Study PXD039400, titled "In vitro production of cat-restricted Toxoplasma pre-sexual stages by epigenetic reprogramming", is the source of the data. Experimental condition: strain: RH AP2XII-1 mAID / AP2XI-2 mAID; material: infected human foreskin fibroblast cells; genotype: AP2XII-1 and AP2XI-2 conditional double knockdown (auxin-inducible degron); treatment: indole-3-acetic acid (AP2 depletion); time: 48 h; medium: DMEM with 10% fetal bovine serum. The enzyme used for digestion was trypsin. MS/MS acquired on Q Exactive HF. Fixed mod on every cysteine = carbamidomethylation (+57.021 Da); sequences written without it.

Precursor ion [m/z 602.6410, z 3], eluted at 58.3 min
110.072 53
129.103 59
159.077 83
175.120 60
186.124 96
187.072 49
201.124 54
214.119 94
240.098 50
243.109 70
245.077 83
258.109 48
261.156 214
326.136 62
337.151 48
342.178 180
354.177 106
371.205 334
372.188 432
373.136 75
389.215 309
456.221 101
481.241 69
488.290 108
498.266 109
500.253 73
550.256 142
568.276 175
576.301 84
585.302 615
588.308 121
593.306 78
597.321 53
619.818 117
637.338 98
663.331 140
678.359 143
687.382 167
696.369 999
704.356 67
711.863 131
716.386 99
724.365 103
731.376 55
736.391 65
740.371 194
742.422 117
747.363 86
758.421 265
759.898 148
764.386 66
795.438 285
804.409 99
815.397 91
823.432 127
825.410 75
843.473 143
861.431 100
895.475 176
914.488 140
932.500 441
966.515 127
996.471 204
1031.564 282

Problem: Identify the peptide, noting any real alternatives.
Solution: DATSSAEIVHVPVESHK (very high)

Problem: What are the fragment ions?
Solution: 696.369: y6, 932.500: y8, 371.205: y3, 389.215: y7-H2O²⁺, 795.438: y7, 1031.564: y9, 759.898: y14²⁺, 678.359: y6-H2O, 914.488: y8-H2O, 354.177: y3-NH3, 716.386: y13²⁺, 159.077: a2, 500.253: y4, 129.103: y1-H2O, 110.072: imm H, 187.072: b2
Likely also present: ESLGPSSGGAAHAVAEAAAR/3 at m/z 603.64, with 175.120: y1, 588.308: y6, 687.382: y7, 758.421: y8, 895.475: y9, 966.515: y10